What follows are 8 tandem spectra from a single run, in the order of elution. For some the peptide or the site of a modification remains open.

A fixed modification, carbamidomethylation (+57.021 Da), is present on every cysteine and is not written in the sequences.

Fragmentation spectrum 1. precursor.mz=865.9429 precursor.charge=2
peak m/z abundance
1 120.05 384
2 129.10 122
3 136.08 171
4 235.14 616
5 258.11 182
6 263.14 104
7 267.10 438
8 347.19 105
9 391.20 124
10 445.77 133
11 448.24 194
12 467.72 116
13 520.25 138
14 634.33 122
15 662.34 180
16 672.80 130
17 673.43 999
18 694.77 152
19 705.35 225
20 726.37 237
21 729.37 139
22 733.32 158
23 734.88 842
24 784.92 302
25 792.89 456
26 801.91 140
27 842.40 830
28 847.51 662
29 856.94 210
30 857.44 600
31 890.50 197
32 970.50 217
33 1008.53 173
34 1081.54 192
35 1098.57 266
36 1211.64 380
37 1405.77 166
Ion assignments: y3 (347.19), y4 (448.24), y6 (705.35), y7 (842.40), y8 (970.50), y9 (1098.57), y10 (1211.64), y12++ (734.88), b2 (263.14), b3 (391.20), b4 (520.25), b13++ (792.89), y1-H2O (129.10), y9-NH3 (1081.54), y11-NH3++ (662.34), y12-NH3++ (726.37), b8-H2O (1008.53), a2 (235.14), p-H2O++ (856.94), p-NH3++ (857.44), QE internal (258.11), imm. Y (136.08)
Top candidate: YVQELQKHQETAEK (confidence 99%)

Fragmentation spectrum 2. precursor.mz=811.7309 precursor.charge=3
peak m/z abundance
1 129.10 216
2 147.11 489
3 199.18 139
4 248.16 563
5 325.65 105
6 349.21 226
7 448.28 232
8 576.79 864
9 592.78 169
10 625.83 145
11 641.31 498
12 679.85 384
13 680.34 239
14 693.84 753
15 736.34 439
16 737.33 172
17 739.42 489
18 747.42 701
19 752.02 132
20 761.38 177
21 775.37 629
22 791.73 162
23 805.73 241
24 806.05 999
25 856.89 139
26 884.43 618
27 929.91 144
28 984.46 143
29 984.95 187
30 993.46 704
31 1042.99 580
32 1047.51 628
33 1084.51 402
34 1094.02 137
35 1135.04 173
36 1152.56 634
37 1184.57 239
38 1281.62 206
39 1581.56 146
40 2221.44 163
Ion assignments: y1 (147.11), y2 (248.16), y3 (349.21), y4 (448.28), y8 (884.43), y9 (1047.51), y10 (1184.57), y10++ (592.78), y11 (1281.62), y11++ (641.31), y18+++ (736.34), b9 (1152.56), b9++ (576.79), b11++ (693.84), b12++ (775.37), b13++ (856.89), b16++ (993.46), b17++ (1042.99), y1-H2O (129.10), b16-H2O++ (984.46), b16-NH3++ (984.95), b18-H2O++ (1084.51), b19-H2O++ (1135.04), a2 (199.18), p-H2O+++ (805.73), p-NH3+++ (806.05)
Top candidate: LISHRECQQPHYYGSEVTTK (confidence 90%)

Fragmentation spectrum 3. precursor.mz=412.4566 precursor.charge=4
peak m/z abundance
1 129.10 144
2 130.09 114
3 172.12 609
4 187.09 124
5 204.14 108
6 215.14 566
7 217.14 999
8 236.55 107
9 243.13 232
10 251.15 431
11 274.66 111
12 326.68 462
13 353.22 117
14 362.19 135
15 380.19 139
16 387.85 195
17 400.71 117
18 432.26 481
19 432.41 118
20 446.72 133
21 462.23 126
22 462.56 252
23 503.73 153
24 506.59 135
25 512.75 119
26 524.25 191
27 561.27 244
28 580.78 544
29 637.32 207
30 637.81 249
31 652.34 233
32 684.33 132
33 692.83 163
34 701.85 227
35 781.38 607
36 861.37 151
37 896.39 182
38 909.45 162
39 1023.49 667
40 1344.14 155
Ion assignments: y2 (204.14), y5 (652.34), y5++ (326.68), y6 (781.38), y7 (909.45), y8 (1023.49), y9++ (580.78), y10++ (637.32), y11++ (701.85), y1-H2O (129.10), y1-NH3 (130.09), y7-NH3++ (446.72), y8-NH3++ (503.73), y11-H2O++ (692.83), a2 (217.14), IE-CO internal (215.14), IE internal (243.13), LH internal (251.15), ELH-H2O internal (362.19), ELH internal (380.19)
Top candidate: MIELHNQEYREGK (confidence 99%)

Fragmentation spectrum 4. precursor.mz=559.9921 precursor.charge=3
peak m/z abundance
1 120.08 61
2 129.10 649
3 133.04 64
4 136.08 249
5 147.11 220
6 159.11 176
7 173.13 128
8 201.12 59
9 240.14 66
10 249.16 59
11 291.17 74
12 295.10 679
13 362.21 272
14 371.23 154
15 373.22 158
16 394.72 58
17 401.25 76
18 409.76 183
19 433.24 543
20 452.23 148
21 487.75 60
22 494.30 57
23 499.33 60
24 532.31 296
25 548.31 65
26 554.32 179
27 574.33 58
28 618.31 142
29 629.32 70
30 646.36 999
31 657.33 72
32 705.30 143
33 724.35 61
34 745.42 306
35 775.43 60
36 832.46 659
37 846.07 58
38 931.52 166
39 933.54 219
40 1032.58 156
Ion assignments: y1 (147.11), y3 (291.17), y4 (362.21), y5 (433.24), y6 (532.31), y7 (646.36), y8 (745.42), y8++ (373.22), y9 (832.46), y10 (931.52), y11 (1032.58), y15++ (775.43), b3 (371.23), b4 (499.33), b8 (933.54), y1-H2O (129.10), y7-NH3 (629.32), p-NH3+++ (554.32), TV-CO internal (173.13), TV internal (201.12), imm. F (120.08)
Top candidate: KLEKFTVSVNVAAGSK (confidence 99%)

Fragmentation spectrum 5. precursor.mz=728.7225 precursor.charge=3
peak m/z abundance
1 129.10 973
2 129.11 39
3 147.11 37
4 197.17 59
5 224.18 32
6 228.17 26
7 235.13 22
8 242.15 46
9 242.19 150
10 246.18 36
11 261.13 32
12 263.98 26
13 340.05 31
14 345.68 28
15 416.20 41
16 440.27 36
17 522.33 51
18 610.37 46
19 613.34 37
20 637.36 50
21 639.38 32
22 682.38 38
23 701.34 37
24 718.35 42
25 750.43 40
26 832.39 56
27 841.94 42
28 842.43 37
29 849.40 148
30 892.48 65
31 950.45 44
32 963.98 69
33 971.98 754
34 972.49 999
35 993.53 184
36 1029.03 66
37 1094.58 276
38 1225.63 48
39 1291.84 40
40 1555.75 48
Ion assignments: y1 (147.11), y2 (246.18), y4 (522.33), y5 (637.36), y9 (993.53), y10 (1094.58), y11 (1225.63), y18++ (971.98), b2 (242.19), y1-H2O (129.10), y2-H2O (228.17), b2-H2O (224.18), y18++ iso1 (972.49)
Top candidate: KIPYKGGNTMTGDAIDYLVK (confidence 90%)

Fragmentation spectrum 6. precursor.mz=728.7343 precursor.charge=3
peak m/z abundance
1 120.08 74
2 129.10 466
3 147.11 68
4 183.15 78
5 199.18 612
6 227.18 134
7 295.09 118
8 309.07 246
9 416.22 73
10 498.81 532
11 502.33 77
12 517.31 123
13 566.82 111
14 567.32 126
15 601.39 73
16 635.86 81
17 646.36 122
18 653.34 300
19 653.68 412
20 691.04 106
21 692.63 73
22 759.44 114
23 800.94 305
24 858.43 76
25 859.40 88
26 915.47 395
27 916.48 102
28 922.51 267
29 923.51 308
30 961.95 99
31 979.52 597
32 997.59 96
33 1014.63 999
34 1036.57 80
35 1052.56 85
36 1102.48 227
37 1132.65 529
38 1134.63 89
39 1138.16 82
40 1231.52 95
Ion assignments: y5 (517.31), y6 (646.36), y7 (759.44), y8 (922.51), y10 (1132.65), y10++ (566.82), y14++ (800.94), y16++ (915.47), y17++ (979.52), y17+++ (653.34), y18+++ (691.04), b2 (227.18), b9 (1052.56), b5-NH3 (567.32), a2 (199.18), imm. F (120.08), y17+++ iso1 (653.68), y8 iso1 (923.51)
Top candidate: IIKNDFPSHPLYLEGALTR (confidence 99%)

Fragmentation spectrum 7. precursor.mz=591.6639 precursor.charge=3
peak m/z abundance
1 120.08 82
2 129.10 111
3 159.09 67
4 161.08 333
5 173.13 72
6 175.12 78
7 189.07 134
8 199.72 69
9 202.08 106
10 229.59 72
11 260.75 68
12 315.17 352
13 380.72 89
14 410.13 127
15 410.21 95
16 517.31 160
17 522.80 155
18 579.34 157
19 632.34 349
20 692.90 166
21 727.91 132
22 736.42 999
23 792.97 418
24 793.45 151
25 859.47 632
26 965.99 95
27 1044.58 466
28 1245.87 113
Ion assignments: y1 (175.12), y4 (517.31), y5 (632.34), y8 (859.47), y10 (1044.58), y10++ (522.80), y11++ (579.34), y13++ (692.90), y14++ (736.42), y15++ (792.97), b2 (189.07), y14-NH3++ (727.91), a2 (161.08), SN internal (202.08), ISN internal (315.17)
Top candidate: GMISNLLGKGAVDQLTR (confidence 99%)

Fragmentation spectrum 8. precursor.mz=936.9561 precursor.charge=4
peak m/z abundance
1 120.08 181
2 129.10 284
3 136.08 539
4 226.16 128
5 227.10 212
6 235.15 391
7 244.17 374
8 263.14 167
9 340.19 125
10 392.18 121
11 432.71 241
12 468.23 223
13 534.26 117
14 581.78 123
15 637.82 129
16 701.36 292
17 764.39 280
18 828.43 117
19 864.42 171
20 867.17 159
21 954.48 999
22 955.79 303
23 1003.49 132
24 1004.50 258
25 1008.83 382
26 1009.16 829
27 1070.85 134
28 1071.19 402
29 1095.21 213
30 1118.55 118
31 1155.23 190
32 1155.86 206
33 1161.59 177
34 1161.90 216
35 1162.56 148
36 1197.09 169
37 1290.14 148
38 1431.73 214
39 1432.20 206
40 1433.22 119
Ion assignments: y8 (828.43), y14++ (764.39), y24+++ (954.48), y25+++ (1008.83), y26+++ (1070.85), b2 (263.14), b3 (392.18), b5 (534.26), a2 (235.15), imm. F (120.08), imm. Y (136.08), y25+++ iso1 (1009.16), y26+++ iso1 (1071.19)
Top candidate: YVEAAWYPWWEQQGFFKPEYGRPNVSAANPR with an M+1 precursor (confidence 40%); else YVEAAWYPWWEQQ(deam)GFFKPEYGRPNVSAANPR (confidence 10%); else YVEAAWYPWWEQ(deam)QGFFKPEYGRPNVSAANPR (confidence 10%)

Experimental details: The sample was obtained from Homo sapiens. The study compares the secreted proteins (secretome) of parental MDA-MB-231 breast cancer cells and a bone-tropic subclone (1833). Both were grown under normoxia or hypoxia for 24 h. Conditioned media were analysed by label-free proteomics (two repeats) and by SILAC with standard and reverse labelling (two repeats). Serum-free conditioned medium was filtered, concentrated (10 kDa cutoff), dissolved in urea/thiourea, reduced, alkylated, trypsin digested and desalted on C18 StageTips. 4 h gradient on a 50 cm C18 EasySpray column, Q Exactive top10 DDA. Conditions of this sample: strain: MDA-MB-231 bone tropic 1833 subclone; material: conditioned medium (secretome); treatment: hypoxia (1% oxygen); time: 24 h; medium: serum-free DMEM; method: label-free. The proteins were cleaved with trypsin. Fragmented by HCD.